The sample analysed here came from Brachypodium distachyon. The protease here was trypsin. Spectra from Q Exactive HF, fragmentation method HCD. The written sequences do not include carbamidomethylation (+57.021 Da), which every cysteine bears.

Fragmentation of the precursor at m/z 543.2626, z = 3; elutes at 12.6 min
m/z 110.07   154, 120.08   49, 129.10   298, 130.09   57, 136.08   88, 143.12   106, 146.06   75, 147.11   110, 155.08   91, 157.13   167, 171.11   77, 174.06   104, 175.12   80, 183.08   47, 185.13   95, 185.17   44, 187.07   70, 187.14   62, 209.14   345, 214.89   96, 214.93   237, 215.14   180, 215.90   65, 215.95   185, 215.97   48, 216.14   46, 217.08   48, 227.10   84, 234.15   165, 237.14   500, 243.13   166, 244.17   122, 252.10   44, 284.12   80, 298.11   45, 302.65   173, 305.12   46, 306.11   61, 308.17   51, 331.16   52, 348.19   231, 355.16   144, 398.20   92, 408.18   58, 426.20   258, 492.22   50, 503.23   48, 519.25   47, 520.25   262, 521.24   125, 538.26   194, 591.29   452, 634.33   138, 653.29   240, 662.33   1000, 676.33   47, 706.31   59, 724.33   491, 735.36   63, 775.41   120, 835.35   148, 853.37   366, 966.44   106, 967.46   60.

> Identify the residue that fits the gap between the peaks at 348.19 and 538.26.
The distance between the peaks is 190.07, which fits the residue mass of tryptophan (W) with oxidation to kynurenine, 190.07.

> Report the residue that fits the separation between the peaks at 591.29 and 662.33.
That is a gap of 71.04, so it matches alanine (A) (residue mass 71.04).

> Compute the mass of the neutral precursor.
1626.766 Da, calculated as (m/z − 1.00728) × 3.

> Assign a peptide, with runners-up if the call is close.
HVPEGAALEADW[Trp->Kynurenin]NSK [90%]

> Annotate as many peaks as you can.
662.33: b_7
237.14: b_2
724.33: y_6
591.29: b_6
853.37: y_7
209.14: a_2
129.10: y_1-H2O
520.25: b_5
426.20: internal PEGAA
653.29: y_5
348.19: y_3
538.26: y_4
215.14: internal LE-CO
157.13: internal AL-CO
243.13: internal LE
234.15: y_2
110.07: imm H
835.35: y_7-H2O
355.16: internal PEGA
634.33: a_7
521.24: y_4-NH3
775.41: b_8
147.11: y_1
966.44: y_8
185.13: internal AL
227.10: internal PE
284.12: internal PEG
187.07: internal EG
306.11: internal DW[Trp->Kynurenin]
706.31: y_6-H2O
130.09: y_1-NH3
331.16: y_3-NH3
519.25: y_9++
305.12: internal W[Trp->Kynurenin]N
216.14: y_2-H2O